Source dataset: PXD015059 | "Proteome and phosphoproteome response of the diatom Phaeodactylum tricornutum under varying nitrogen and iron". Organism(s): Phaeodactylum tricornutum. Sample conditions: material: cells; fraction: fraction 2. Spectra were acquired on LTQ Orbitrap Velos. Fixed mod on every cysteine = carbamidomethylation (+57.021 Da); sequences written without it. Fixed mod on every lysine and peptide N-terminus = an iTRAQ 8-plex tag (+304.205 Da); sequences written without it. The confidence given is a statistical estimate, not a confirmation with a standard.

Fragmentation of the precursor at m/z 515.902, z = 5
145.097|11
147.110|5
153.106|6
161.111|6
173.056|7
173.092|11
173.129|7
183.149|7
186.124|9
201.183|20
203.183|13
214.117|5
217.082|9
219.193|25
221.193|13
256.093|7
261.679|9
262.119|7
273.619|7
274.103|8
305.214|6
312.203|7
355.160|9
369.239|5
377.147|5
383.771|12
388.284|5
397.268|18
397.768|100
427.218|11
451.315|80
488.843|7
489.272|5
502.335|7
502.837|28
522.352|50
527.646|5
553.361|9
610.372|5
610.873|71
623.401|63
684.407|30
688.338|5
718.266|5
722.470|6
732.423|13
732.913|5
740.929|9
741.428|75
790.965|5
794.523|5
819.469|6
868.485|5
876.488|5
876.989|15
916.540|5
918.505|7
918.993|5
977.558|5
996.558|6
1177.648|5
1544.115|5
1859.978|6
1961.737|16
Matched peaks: [(451.32, "y1"), (522.35, "y2"), (261.68, "y2++"), (623.40, "y3"), (312.20, "y3++"), (722.47, "y4"), (794.52, "b2"), (397.77, "b2++"), (502.84, "b4++"), (553.36, "b5++"), (610.87, "b6++"), (684.41, "b7++"), (741.43, "b8++"), (790.97, "b9++"), (819.47, "b10++"), (876.99, "b11++"), (977.56, "y7-H2O"), (732.42, "b8-H2O++"), (732.91, "b8-NH3++"), (918.51, "b12-H2O++"), (918.99, "b12-NH3++"), (145.10, "internal-TA-CO"), (173.06, "internal-GD"), (173.09, "internal-TA"), (186.12, "internal-NV-CO"), (214.12, "internal-NV"), (217.08, "internal-TD"), (256.09, "internal-GDT-H2O"), (262.12, "internal-FN"), (274.10, "internal-GDT"), (377.15, "internal-DFN"), (427.22, "internal-PLTD"), (305.21, "cleaved tag")]
Best candidate: GKPLTDFNVGDTVTAK - 99%
Modified residues: only the fixed ones
Theoretical neutral mass: 2574.4785 Da
Backbone bonds with an ion: 13 of 15
Neutral mass: 2574.474 Da
Order not shown by the fragments: G1-K2, P3-L4